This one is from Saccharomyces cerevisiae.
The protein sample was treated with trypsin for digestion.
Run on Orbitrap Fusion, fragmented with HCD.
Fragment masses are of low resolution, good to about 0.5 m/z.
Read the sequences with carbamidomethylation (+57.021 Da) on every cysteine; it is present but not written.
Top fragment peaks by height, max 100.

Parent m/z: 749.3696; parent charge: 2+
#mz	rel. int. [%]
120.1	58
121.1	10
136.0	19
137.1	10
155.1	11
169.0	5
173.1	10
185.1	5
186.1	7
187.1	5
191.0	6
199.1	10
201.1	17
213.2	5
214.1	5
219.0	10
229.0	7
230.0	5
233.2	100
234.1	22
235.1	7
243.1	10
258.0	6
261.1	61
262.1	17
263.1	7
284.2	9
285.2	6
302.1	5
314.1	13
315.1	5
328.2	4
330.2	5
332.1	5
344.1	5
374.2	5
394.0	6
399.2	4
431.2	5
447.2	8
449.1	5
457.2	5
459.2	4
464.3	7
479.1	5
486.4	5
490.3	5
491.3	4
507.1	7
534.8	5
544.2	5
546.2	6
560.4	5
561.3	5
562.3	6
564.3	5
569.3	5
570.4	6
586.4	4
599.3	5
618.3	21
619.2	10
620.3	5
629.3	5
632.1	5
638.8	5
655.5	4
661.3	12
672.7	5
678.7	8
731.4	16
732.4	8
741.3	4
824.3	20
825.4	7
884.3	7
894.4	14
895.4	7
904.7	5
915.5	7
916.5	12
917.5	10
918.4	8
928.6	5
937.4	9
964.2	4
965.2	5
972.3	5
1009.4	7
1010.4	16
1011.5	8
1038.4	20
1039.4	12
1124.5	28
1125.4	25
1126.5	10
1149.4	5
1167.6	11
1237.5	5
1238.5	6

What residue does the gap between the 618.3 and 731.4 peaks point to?
Delta = 113.1; match: leucine or isoleucine (L/I) (residue mass 113.1).

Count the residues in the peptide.
Residue count: 12.

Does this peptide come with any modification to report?
Yes. On the peptide: a heavy SILAC label on K12.

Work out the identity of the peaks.
- 136.0: imm Y
- 155.1: y1
- 233.2: a2
- 243.1: b2-H2O
- 261.1: b2
- 284.2: y2
- 374.2: b3
- 447.2: y3
- 544.2: y4-NH3
- 618.3: y5
- 619.2: y5 isotope
- 731.4: y6
- 732.4: y6 isotope
- 894.4: y7
- 895.4: y7 isotope
- 937.4: b8
- 1009.4: y8
- 1124.5: y9
- 1237.5: y10

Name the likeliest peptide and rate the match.
1) FLIDDYLGNYEK(+8): near certain, 99%

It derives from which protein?
Elongator complex protein 1 (IKI3, Q06706), residues 968 to 979.

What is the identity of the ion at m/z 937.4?
At m/z 937.4 the ion is b8, which denotes the first 8 residues (FLIDDYLG), charge 1+.